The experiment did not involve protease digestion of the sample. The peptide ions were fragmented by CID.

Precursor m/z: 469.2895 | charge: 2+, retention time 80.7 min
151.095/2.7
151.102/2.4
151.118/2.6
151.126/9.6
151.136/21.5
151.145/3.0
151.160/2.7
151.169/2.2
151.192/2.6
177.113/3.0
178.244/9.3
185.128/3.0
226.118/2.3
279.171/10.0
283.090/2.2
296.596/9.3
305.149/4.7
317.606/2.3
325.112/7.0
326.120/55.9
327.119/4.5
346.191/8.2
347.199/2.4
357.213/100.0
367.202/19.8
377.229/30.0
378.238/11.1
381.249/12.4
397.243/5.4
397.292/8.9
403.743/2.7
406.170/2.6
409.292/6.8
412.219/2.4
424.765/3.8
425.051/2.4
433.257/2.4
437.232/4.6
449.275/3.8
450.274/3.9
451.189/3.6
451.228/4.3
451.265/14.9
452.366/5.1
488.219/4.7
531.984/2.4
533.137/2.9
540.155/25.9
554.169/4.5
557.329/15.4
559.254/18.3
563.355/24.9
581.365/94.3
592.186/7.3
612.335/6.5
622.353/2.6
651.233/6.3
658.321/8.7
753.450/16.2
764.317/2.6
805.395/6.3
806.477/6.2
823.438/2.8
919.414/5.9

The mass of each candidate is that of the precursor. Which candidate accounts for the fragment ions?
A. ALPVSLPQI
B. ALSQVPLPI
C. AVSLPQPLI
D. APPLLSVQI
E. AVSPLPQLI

ALPVSLPQI, option A. Per candidate, the matched b and y ions number 7 for A, 3 for B, 1 for C, 1 for D and 1 for E.

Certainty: 99%
Peak annotations: 185.128 is b(2), 226.118 is internal PQ, 357.213 is y(3), 381.249 is b(4), 397.243 is internal LPVS, 450.274 is b(5)-18, 557.329 is y(5), 563.355 is b(6)-18, 581.365 is b(6), 622.353 is internal PVSLPQ, 753.450 is y(7), 806.477 is b(8)